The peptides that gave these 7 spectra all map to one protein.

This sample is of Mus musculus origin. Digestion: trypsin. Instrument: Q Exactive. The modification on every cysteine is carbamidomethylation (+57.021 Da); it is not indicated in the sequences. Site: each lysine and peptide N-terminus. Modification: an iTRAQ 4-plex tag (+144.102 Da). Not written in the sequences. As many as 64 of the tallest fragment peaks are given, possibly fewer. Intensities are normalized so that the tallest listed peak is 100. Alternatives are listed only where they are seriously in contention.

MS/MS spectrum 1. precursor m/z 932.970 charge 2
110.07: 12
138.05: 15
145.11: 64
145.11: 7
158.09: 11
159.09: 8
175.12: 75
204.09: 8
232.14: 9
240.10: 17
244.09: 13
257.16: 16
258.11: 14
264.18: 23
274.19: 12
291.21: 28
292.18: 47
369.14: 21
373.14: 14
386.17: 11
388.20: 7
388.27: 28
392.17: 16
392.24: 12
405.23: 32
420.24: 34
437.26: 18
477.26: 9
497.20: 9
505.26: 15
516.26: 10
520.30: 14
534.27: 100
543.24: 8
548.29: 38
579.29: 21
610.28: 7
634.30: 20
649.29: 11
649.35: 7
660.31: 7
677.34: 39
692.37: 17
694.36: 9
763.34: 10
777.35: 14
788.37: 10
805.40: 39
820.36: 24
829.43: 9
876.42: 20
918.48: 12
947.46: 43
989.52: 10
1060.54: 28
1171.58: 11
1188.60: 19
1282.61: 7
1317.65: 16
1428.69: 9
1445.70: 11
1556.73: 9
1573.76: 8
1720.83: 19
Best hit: FQQEQLAVQDEMVR
Confidence: 0.99
Not ruled out: none
Fragment annotation: cleaved tag (145.11), y1-NH3 (158.09), y1 (175.12), int(QE-H2O) (240.10), int(QD) (244.09), y2-NH3 (257.16), int(QE) (258.11), a1 (264.18), y2 (274.19), b1 (292.18), int(QDE) (373.14), int(QQE) (386.17), y3-NH3 (388.20), a2 (392.24), y3 (405.23), b2 (420.24), y4-H2O (516.26), a3 (520.30), y4 (534.27), b3 (548.29), y5 (649.29), b4-NH3 (660.31), b4 (677.34), y6 (777.35), b5-NH3 (788.37), b5 (805.40), y7 (876.42), b6 (918.48), y8 (947.46), b7 (989.52), y9 (1060.54), y10-NH3 (1171.58), y10 (1188.60), y11 (1317.65), y12-NH3 (1428.69), y12 (1445.70), y13-NH3 (1556.73), y13 (1573.76)

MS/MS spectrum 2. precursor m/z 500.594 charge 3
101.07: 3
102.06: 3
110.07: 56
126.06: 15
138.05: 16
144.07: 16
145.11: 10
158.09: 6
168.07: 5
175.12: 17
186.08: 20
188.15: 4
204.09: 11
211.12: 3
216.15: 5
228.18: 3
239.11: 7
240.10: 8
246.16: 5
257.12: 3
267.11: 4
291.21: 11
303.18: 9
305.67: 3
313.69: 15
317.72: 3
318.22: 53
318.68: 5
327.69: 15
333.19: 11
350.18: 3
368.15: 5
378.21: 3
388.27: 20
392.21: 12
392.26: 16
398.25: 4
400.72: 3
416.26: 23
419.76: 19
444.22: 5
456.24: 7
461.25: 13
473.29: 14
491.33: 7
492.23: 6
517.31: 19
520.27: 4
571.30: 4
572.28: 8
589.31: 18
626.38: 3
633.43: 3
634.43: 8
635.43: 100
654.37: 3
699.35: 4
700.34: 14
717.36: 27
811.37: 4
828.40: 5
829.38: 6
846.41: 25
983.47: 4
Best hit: ASLTHEQQQSAR
Confidence: 0.99
Not ruled out: none
Fragment annotation: imm. Q (101.07), imm. E (102.06), imm. H (110.07), cleaved tag (145.11), y1-NH3 (158.09), y1 (175.12), a1 (188.15), int(TH-CO) (211.12), b1 (216.15), int(TH) (239.11), y2 (246.16), int(QQ) (257.12), int(HE) (267.11), b2 (303.18), b5-H2O²⁺ (318.68), b5²⁺ (327.69), y3 (333.19), y6-H2O²⁺ (350.18), int(THE) (368.15), a3 (388.27), b6²⁺ (392.21), b3-H2O (398.25), b3 (416.26), y4-NH3 (444.22), b7²⁺ (456.24), y4 (461.25), y8²⁺ (492.23), b4 (517.31), b8²⁺ (520.27), y5-H2O (571.30), y5-NH3 (572.28), y5 (589.31), a5 (626.38), b5 (654.37), y6-H2O (699.35), y6-NH3 (700.34), y6 (717.36), y7-H2O (828.40), y7-NH3 (829.38), y7 (846.41), y8 (983.47)

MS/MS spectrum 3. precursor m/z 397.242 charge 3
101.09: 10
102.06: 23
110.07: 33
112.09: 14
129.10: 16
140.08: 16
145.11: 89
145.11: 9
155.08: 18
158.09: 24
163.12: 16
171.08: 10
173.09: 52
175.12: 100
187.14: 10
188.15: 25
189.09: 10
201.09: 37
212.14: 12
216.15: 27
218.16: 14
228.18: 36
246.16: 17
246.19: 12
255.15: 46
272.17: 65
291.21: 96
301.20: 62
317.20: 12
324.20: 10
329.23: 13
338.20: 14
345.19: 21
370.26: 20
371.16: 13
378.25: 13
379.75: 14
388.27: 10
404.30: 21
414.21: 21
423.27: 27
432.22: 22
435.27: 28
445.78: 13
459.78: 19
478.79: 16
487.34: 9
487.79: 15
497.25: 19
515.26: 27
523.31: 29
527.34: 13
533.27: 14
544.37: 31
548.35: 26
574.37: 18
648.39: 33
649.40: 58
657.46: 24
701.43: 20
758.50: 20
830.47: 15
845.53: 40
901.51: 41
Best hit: AESTIKPR
Confidence: 0.99
Not ruled out: none
Fragment annotation: imm. E (102.06), imm. R-NH3 (112.09), cleaved tag (145.11), y1-NH3 (158.09), int(ST-H2O) (171.08), y1 (175.12), a1 (188.15), int(ST) (189.09), b1 (216.15), y2-NH3 (255.15), y2 (272.17), a2 (317.20), y4²⁺ (329.23), b2 (345.19), int(KP) (370.26), y5²⁺ (379.75), b3-H2O (414.21), y6²⁺ (423.27), b3 (432.22), b6²⁺ (459.78), y7-H2O²⁺ (478.79), int(TIK) (487.34), y7²⁺ (487.79), b4-H2O (515.26), y3-NH3 (527.34), b4 (533.27), y3 (544.37), int(STIK) (574.37), y4 (657.46), y5 (758.50), y6 (845.53)

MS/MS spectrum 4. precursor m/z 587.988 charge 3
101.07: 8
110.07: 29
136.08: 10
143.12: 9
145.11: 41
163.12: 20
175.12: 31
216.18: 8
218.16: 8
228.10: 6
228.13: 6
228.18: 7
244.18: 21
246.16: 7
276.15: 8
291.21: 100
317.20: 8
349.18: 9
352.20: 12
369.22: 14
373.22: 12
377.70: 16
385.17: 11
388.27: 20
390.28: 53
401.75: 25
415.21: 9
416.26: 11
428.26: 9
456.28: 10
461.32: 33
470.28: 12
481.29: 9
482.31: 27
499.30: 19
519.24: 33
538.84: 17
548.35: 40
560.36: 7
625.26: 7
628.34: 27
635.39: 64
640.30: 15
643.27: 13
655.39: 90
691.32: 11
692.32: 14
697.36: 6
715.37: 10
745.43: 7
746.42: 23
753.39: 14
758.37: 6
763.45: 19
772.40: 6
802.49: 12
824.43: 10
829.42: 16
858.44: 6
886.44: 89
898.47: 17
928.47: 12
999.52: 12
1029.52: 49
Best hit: VPSAESGGGLQSSAVK
Confidence: 0.99
Not ruled out: none
Fragment annotation: imm. Q (101.07), cleaved tag (145.11), a1 (216.18), int(GGL) (228.13), b1 (244.18), y1 (291.21), y6-H2O²⁺ (373.22), int(PSAE) (385.17), y2 (390.28), b3 (428.26), y3 (461.32), b4-H2O (481.29), b4 (499.30), y4 (548.35), b5 (628.34), y5 (635.39), b6-H2O (697.36), b6 (715.37), y6-H2O (745.43), y6-NH3 (746.42), y6 (763.45), b7 (772.40), b8 (829.42), a9 (858.44), b9 (886.44), b10 (999.52)

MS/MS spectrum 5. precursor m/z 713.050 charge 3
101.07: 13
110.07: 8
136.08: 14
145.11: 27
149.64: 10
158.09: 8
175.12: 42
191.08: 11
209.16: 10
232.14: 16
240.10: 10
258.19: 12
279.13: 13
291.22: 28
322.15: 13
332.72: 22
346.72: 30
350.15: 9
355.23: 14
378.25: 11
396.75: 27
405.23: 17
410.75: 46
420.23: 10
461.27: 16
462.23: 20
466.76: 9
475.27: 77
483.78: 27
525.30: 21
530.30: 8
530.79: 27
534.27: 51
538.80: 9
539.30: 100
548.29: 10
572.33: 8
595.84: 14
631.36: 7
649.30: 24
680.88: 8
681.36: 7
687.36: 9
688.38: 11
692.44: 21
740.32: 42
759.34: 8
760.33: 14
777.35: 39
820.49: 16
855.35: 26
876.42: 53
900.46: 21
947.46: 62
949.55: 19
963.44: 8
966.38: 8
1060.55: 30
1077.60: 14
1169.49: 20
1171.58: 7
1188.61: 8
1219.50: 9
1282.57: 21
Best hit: KFQQEQLAVQDEMVR
Confidence: 0.99
Not ruled out: none
Fragment annotation: imm. Q (101.07), cleaved tag (145.11), y1-NH3 (158.09), y1 (175.12), b1²⁺ (209.16), b3²⁺ (346.72), y3 (405.23), b4²⁺ (410.75), b5-NH3²⁺ (466.76), b5²⁺ (475.27), b6-H2O²⁺ (530.30), b6-NH3²⁺ (530.79), y4 (534.27), b6²⁺ (539.30), b7²⁺ (595.84), b8²⁺ (631.36), y5 (649.30), b3 (692.44), y6-H2O (759.34), y6-NH3 (760.33), y6 (777.35), b4 (820.49), y7 (876.42), y8 (947.46), y9 (1060.55), b6 (1077.60), y10-NH3 (1171.58), y10 (1188.61)

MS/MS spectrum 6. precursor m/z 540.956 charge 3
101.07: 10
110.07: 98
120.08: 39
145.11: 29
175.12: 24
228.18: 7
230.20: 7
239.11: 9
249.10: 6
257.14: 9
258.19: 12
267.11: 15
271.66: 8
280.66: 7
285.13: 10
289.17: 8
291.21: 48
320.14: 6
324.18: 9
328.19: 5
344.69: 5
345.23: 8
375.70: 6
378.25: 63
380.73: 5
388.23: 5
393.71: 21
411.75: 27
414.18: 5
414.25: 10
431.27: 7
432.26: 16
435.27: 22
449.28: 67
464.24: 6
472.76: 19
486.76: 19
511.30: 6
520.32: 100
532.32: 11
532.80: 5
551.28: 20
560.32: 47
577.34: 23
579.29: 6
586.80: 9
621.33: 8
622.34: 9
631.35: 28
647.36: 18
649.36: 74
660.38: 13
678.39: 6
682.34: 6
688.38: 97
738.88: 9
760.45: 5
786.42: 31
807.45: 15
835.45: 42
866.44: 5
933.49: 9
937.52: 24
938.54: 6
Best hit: LSSQQFHEAASK
Confidence: 0.99
Not ruled out: none
Fragment annotation: imm. Q (101.07), imm. H (110.07), imm. F (120.08), cleaved tag (145.11), a1 (230.20), int(HE-CO) (239.11), int(HE-H2O) (249.10), int(FH-CO) (257.14), b1 (258.19), int(HE) (267.11), int(FH) (285.13), y1 (291.21), b2 (345.23), y2 (378.25), y6²⁺ (393.71), int(FHE) (414.18), b3-H2O (414.25), y3-H2O (431.27), b3 (432.26), y3 (449.28), b7²⁺ (486.76), y4 (520.32), a4 (532.32), b8²⁺ (551.28), b4 (560.32), b9²⁺ (586.80), y5-H2O (631.35), y5 (649.36), a5 (660.38), y11²⁺ (682.34), b5 (688.38), y6 (786.42), a6 (807.45), b6 (835.45), y7 (933.49)

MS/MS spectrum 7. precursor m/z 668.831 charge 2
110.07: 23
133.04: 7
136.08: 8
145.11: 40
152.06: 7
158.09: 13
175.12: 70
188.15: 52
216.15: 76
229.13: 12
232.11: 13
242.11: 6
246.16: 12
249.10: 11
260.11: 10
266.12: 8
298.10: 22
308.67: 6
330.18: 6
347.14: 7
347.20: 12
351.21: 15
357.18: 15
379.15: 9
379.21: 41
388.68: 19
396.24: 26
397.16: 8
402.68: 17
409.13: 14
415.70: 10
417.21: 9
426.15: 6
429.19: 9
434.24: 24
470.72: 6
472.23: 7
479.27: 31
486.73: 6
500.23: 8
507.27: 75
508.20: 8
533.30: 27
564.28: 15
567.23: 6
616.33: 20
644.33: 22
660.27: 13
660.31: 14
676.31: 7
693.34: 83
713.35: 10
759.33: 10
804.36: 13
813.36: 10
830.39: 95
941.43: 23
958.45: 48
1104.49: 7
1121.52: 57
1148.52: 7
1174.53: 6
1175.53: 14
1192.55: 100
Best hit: AYQHCVSTAR
Confidence: 0.99
Not ruled out: none
Fragment annotation: imm. H (110.07), imm. C(cam) (133.04), imm. Y (136.08), cleaved tag (145.11), y1-NH3 (158.09), y1 (175.12), a1 (188.15), b1 (216.15), y2-NH3 (229.13), int(CV-CO) (232.11), y2 (246.16), int(CV) (260.11), int(QH) (266.12), int(HC) (298.10), y3-NH3 (330.18), int(CVS) (347.14), y3 (347.20), a2 (351.21), b2 (379.21), int(HCV) (397.16), b5²⁺ (402.68), y7²⁺ (415.70), y4-NH3 (417.21), int(QHC) (426.15), int(YQH) (429.19), y4 (434.24), y8-H2O²⁺ (470.72), a3 (479.27), b7-H2O²⁺ (486.73), b3 (507.27), y5 (533.30), a4 (616.33), b4 (644.33), y6-NH3 (676.31), y6 (693.34), b5 (804.36), y7-NH3 (813.36), y7 (830.39), y8-NH3 (941.43), y8 (958.45), y9-NH3 (1104.49), y9 (1121.52)

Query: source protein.
MICOS complex subunit Mic25 (Chchd6, Q91VN4).

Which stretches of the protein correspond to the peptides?
VPSAESGGGLQSSAVK (107-122), KFQQEQLAVQDEMVR (127-141), FQQEQLAVQDEMVR (128-141), ASLTHEQQQSAR (163-174), LSSQQFHEAASK (210-221), AESTIKPR (222-229), AYQHCVSTAR (262-271).

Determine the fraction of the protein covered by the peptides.
Sequence coverage: 73/273 residues, 27%.